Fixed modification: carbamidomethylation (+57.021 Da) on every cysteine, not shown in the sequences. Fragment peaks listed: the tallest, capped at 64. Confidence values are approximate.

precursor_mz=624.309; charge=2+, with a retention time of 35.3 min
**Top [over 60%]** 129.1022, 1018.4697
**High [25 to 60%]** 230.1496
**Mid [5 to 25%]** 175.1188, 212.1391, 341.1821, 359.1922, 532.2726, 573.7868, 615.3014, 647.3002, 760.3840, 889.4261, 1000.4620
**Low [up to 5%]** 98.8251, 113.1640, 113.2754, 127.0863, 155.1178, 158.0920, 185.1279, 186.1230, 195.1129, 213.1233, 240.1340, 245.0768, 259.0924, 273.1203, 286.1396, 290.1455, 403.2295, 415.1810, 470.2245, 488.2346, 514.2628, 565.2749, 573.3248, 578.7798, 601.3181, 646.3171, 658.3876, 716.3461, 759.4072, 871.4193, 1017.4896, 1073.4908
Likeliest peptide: TKEEIN(+0.98)ELN(+0.98)R (99%)
Mods: deamidation on N6 and deamidation on N9
Molecular formula: C51H86N14O22
Cleavages seen: 9 of 9
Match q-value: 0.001
Order not shown by the fragments: none
Matched peaks:
158.09 y1-NH3
175.12 y1
212.14 b2-H2O
213.12 b2-NH3
230.15 b2
245.08 N(+0.98)E internal
259.09 EE internal
273.12 y2-NH3
290.15 y2
341.18 b3-H2O
359.19 b3
403.23 y3
470.22 b4-H2O
488.23 b4
514.26 y4-H2O
532.27 y4
565.27 y9-NH3^2
573.32 a5
573.79 y9^2
601.32 b5
615.30 prec-H2O^2
647.30 y5
716.35 b6
760.38 y6
871.42 y7-H2O
889.43 y7
1000.46 y8-H2O
1018.47 y8
1073.49 b9

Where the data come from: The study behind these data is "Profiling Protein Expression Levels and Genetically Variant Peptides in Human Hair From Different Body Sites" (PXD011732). In terms of species, the sample is from Homo sapiens. Proteins were proteolysed with trypsin. Setup: Q Exactive, HCD.